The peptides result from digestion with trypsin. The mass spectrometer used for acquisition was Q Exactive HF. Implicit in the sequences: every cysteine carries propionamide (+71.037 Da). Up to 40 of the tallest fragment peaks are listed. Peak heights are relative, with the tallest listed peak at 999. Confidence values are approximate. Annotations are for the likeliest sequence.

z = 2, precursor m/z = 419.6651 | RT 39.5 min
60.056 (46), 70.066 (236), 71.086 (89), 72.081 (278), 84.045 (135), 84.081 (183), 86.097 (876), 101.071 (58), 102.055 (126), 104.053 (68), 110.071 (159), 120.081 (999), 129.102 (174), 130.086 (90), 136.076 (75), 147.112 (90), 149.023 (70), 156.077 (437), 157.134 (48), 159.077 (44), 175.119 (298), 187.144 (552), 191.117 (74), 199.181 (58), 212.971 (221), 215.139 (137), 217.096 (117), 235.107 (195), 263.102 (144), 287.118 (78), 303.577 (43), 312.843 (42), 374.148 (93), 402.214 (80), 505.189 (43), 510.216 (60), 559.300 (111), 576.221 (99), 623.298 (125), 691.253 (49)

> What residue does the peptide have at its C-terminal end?
The residue is histidine (H).

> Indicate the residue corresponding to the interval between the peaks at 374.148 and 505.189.
The interval measures 131.041 and matches methionine (M), residue mass 131.040.

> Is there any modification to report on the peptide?
No.

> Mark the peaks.
y1 +H at 156.077, y2 +M at 287.118, y3 +S at 374.148, y4 +M at 505.189, y5 +A at 576.221, y6 +D at 691.253, b2 +FD at 263.102, a2 at 235.107, immonium M at 104.053, immonium H at 110.071, immonium F at 120.081

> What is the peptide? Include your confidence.
FDAMSMH
Probability: 0.99

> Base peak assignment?
The signal at m/z 120.081 is annotated immonium F: the immonium ion of phenylalanine.